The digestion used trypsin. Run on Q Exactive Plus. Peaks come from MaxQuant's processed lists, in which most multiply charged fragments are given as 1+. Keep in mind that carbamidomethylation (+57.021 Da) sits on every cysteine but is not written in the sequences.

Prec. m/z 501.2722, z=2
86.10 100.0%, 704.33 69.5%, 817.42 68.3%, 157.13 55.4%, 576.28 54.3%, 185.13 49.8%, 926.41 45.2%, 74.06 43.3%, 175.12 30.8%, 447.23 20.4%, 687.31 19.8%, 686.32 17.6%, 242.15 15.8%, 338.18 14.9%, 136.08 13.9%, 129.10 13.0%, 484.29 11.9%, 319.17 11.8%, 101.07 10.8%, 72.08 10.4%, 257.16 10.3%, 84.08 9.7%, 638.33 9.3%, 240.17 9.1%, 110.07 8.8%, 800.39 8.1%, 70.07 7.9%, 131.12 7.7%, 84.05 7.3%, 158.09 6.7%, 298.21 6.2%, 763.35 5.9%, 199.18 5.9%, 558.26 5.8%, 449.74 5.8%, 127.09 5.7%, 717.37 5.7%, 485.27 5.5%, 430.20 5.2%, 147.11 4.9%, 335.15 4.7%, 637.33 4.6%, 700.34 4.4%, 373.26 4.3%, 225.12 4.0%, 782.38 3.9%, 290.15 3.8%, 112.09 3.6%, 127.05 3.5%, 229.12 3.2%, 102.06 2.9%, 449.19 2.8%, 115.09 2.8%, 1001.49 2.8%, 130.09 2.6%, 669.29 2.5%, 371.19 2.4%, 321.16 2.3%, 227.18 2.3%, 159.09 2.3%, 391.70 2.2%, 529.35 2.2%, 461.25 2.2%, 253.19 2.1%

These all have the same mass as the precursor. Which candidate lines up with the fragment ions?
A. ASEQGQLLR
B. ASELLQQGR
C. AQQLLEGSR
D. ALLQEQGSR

Candidate D, ALLQEQGSR.

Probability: 99%
Fragment matches:
- 175.12: y1
- 319.17: y3
- 447.23: y4
- 576.28: y5
- 704.33: y6
- 817.42: y7
- 185.13: b2
- 298.21: b3
- 158.09: y1-NH3
- 430.20: y4-NH3
- 558.26: y5-H2O
- 686.32: y6-H2O
- 687.31: y6-NH3
- 800.39: y7-NH3
- 157.13: a2
- 199.18: int LL-CO
- 227.18: int LL
- 242.15: int LQ
- 371.19: int LQE
- 84.05: imm E-H2O
- 86.10: imm L/I
- 101.07: imm Q
- 102.06: imm E
- 112.09: imm R-NH3